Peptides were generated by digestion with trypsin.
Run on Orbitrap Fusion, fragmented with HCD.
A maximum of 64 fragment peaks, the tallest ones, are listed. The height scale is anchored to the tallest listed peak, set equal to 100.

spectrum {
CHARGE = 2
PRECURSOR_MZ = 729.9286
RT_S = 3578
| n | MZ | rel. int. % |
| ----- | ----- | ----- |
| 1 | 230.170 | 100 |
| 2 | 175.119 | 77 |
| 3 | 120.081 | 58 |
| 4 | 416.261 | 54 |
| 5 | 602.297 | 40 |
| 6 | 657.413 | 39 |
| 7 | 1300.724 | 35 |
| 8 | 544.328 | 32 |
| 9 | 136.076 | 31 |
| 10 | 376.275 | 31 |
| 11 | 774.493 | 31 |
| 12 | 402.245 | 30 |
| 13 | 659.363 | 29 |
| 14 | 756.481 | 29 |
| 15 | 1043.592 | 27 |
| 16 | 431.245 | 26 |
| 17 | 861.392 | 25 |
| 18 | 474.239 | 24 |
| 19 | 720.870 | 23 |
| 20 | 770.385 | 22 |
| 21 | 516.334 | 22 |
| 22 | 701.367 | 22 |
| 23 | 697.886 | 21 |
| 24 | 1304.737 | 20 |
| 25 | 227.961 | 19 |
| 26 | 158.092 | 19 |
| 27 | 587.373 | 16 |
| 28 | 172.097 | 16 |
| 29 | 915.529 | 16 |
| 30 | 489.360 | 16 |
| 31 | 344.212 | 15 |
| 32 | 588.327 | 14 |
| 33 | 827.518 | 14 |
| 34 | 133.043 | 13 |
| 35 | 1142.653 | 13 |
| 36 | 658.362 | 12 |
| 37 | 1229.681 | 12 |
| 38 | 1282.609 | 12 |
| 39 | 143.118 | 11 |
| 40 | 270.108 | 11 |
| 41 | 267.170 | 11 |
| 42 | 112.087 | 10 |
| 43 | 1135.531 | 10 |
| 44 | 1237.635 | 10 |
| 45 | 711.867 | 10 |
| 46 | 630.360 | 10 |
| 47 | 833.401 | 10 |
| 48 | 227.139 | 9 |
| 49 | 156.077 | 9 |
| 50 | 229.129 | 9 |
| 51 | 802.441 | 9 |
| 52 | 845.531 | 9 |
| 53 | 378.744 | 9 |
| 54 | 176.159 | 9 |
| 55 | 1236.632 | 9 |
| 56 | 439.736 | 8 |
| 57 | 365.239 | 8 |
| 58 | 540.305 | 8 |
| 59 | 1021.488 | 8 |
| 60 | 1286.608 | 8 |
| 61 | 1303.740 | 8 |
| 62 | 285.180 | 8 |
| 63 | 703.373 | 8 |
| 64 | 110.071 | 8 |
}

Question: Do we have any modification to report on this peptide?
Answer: Yes. The peptide carries the following: a TMT 6/10/11-plex tag on the N-terminus.

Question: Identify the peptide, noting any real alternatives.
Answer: (tmt)-SNILVATDVAAR
Conf.: 99%

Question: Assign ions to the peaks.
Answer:
* 112.09 = R-NH3 immonium
* 158.09 = y1-NH3
* 175.12 = y1
* 229.13 = y2-NH3
* 230.17 = intact tag
* 416.26 = y4
* 431.25 = b2
* 516.33 = a3
* 544.33 = b3
* 657.41 = b4
* 703.37 = y7
* 756.48 = b5
* 802.44 = y8
* 827.52 = b6
* 915.53 = y9
* 1043.59 = b8
* 1142.65 = b9